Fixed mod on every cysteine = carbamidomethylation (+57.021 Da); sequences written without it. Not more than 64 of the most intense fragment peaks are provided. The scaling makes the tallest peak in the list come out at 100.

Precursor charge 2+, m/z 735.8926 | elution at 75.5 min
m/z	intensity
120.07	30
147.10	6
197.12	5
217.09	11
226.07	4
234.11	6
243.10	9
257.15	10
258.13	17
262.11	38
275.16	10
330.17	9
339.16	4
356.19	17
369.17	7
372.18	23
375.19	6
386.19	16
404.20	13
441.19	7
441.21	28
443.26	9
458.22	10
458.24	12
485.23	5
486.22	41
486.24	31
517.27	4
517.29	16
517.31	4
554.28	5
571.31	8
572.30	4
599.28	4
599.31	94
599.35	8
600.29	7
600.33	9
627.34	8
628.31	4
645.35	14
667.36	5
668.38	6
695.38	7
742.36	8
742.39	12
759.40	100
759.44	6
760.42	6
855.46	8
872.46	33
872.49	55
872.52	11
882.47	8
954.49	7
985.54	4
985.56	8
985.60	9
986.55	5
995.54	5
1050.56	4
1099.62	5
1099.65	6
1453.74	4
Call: (pyro)-QLFNLINQLEQK (confidence 99%)
Elemental formula: C67H107N17O20 | Calculated monoisotopic mass: 1469.7878 Da | Mass error: -11.7 ppm | Explained intensity: 43% | Bonds covered: 6 of 11 | Precursor neutral mass: 1469.771 Da | Order not fixed by the main ion series: Q1-F3, L9-K12
Ions assigned: 759.40 y6; 599.31 b5; 872.49 y7; 486.24 b4; 517.29 y4; 645.35 y5; 458.24 a4; 855.46 y7-NH3; 627.34 y5-H2O; 742.36 y6-NH3; 985.56 y8; 695.38 b6-NH3; 954.49 b8; 485.23 internal NQLE; 1099.62 y9; 1050.56 b9-NH3

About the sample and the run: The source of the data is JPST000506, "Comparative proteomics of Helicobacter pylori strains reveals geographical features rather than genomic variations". Conditions of this sample: organism: Helicobacter pylori. Proteins were proteolysed with trypsin.